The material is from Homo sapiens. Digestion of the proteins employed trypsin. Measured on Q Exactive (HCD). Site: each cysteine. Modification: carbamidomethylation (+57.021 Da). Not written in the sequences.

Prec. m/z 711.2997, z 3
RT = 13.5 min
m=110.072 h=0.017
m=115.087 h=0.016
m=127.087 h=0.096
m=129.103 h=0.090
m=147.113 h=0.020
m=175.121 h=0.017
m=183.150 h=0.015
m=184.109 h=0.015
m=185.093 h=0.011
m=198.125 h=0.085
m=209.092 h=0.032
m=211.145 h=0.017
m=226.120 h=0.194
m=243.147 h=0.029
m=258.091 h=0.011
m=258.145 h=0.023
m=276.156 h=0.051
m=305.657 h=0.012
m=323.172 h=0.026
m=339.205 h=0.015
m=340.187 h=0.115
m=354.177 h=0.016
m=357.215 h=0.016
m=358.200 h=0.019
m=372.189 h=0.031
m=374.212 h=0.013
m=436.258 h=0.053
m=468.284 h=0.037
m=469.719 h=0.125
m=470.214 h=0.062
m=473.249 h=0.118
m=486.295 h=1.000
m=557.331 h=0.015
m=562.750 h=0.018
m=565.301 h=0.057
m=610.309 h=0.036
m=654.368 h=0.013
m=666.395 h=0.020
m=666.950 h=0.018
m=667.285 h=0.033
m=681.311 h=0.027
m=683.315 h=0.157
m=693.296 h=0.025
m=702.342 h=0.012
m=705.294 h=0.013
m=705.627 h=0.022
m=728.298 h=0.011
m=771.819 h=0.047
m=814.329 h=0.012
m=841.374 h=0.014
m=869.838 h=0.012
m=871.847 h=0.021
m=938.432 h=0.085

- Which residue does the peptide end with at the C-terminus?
  Arginine, written R.

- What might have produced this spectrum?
  - NKEW[+31.9898]SSEDGEPCAHPNSR (confidence 90%)

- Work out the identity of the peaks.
  y1 at 175.121, y4 at 473.249, y5 at 610.309, y5++ at 305.657, y7 at 841.374, y8 at 938.432, y8++ at 469.719, y10++ at 562.750, y13++ at 728.298, y14++ at 771.819, b2 at 243.147, b3 at 372.189, y15-H2O++ at 871.847, b2-NH3 at 226.120, b3-H2O at 354.177, b15-H2O++ at 869.838, precursor-H2O+++ at 705.294, precursor-NH3+++ at 705.627, H immonium at 110.072

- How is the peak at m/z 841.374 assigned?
  That's y7 at m/z 841.374, in other words the last 7 residues (CAHPNSR), charge 1+.

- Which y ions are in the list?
  y1, y4, y5, y7, y8, y10, y13 and y14.

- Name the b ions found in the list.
  b2 and b3.